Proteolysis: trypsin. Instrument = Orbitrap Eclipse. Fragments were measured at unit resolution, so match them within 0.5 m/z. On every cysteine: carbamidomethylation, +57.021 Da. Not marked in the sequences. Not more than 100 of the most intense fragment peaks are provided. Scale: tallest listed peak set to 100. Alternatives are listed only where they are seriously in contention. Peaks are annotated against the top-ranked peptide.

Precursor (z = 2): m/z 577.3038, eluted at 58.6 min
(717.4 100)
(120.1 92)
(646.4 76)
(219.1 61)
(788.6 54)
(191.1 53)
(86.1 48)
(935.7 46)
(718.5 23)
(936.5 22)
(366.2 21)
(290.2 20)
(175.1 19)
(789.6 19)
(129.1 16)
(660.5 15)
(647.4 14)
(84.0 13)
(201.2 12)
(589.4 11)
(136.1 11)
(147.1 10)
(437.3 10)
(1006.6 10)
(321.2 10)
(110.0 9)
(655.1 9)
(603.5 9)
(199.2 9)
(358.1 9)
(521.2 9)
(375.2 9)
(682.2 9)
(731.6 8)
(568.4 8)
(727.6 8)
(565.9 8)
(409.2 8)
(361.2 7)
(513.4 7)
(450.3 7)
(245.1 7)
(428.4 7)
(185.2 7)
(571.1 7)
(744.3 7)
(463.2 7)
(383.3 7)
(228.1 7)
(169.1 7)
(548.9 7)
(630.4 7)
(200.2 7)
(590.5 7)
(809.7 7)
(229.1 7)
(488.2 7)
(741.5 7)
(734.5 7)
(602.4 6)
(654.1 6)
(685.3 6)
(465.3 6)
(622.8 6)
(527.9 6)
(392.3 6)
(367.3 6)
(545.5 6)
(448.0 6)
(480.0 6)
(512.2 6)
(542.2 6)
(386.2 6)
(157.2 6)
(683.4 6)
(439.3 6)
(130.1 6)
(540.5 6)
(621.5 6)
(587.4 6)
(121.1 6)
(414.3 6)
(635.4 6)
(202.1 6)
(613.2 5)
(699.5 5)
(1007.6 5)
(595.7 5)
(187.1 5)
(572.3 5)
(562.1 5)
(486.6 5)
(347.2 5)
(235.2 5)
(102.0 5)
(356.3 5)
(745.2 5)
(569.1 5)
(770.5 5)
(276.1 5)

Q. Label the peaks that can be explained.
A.
m/z 175.1: y1 +R
m/z 375.2: y3 +AE
m/z 589.4: y5 +TL
m/z 646.4: y6 +G
m/z 717.4: y7 +A
m/z 788.6: y8 +A
m/z 935.7: y9 +F
m/z 1006.6: y10 +A
m/z 219.1: b2 +FA
m/z 366.2: b3 +F
m/z 437.3: b4 +A
m/z 157.2: y1-H2O
m/z 699.5: y7-H2O
m/z 770.5: y8-H2O
m/z 201.2: b2-H2O
m/z 191.1: a2
m/z 409.2: a4
m/z 86.1: immonium L/I
m/z 367.3: b3 isotope
m/z 647.4: y6 isotope
m/z 718.5: y7 isotope
m/z 789.6: y8 isotope
m/z 936.5: y9 isotope
m/z 1007.6: y10 isotope

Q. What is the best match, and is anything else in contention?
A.
#1 FAFAAGTLAER, probability 0.99

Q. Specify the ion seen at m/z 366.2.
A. Assignment for m/z 366.2: b3, i.e. the first 3 residues (FAF), charge 1+.

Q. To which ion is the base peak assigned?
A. m/z 717.4 is identified as y7, representing the last 7 residues (AGTLAER), charge 1+.

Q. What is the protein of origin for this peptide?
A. K Homology domain-containing protein (TGME49_209210, S8FEY2), residues 597 to 607.

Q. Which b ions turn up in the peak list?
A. b2, b3 and b4.